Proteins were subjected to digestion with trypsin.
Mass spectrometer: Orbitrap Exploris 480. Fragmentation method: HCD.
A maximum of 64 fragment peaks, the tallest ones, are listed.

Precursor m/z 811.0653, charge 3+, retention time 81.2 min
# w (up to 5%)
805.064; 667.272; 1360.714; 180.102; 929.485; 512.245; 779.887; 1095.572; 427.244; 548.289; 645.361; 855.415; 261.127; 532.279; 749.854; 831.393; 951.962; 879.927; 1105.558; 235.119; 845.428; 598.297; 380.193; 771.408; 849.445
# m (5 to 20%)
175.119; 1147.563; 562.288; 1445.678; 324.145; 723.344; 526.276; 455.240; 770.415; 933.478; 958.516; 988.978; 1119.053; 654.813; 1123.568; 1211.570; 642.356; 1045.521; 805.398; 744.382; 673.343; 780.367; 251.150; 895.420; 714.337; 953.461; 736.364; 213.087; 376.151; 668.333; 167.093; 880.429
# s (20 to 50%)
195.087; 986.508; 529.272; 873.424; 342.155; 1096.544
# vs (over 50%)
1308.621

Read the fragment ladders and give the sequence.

The uncharged mass of the precursor at m/z 811.0653 (3+) is 2430.174 Da.

With water plus a proton (19.018) as the starting point, the y ladder from the C-terminus reads:
y1 175.119: +156.101 = R
y? 529.272: +354.153 = residues not identified by this step
y? 642.356: +113.084 = L/I
y? 770.415: +128.059 = Q
y? 933.478: +163.063 = Y
y? 1096.544: +163.066 = Y
y? 1211.570: +115.026 = D
y? 1308.621: +97.051 = P
y? 1445.678: +137.057 = H
Mass difference, last y ion to MH+: 985.50 = residues not identified by this step

Beginning at a proton (1.007), read the b ions from the N-terminus:
b2 195.087: +194.080 = possibly G + H (order not shown)
b3 342.155: +147.068 = F
b4 455.240: +113.085 = L/I
b5 526.276: +71.036 = A
b6 673.343: +147.067 = F
b7 744.382: +71.039 = A
b8 873.424: +129.042 = E
b9 986.508: +113.084 = L/I
b10 1123.568: +137.060 = H

Reading, N- to C-terminus: {194.080}FLAFAELHPDYYQL{354.153}R (unresolved stretches are given as masses). Read L as L or I.

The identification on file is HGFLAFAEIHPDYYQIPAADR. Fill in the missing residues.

- HG: calculated 194.080, observed 194.080
- PAAD: calculated 354.154, observed 354.153
Peptide mass: 2430.176 Da (calculated).

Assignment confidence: almost certain
Assigned peaks:
* 1308.621 = y11
* 195.087 = b2
* 986.508 = b9
* 529.272 = y5
* 873.424 = b8
* 342.155 = b3
* 1096.544 = y9
* 175.119 = y1
* 1147.563 = y20 2+
* 562.288 = b10 2+
* 1445.678 = y12
* 324.145 = b3-H2O
* 723.344 = y12 2+
* 526.276 = b5
* 455.240 = b4
* 770.415 = y7
* 933.478 = y8
* 958.516 = a9
* 988.978 = y17 2+
* 1119.053 = y19 2+
* 654.813 = y11 2+
* 1123.568 = b10
* 1211.570 = y10
* 642.356 = y6
* 1045.521 = y18 2+
* 805.398 = parent-H2O 3+ M+1
* 744.382 = b7
* 673.343 = b6
* 251.150 = int(IH)
* 895.420 = b15 2+
* 714.337 = y12-H2O 2+
* 953.461 = y16 2+
* 213.087 = int(PD)
* 376.151 = int(PDY)
* 668.333 = b12 2+
* 167.093 = a2
* 880.429 = y15 2+ M+1
* 805.064 = parent-H2O 3+
* 667.272 = int(PDYYQ)
* 512.245 = y5-NH3
* 779.887 = y13 2+
* 1095.572 = a10
* 427.244 = a4
* 855.415 = b8-H2O
* 749.854 = b13 2+
* 831.393 = b14 2+
* 951.962 = b16 2+
* 879.927 = y15 2+
* 1105.558 = b10-H2O
* 235.119 = int(HP)
* 845.428 = a8
* 380.193 = int(EIH)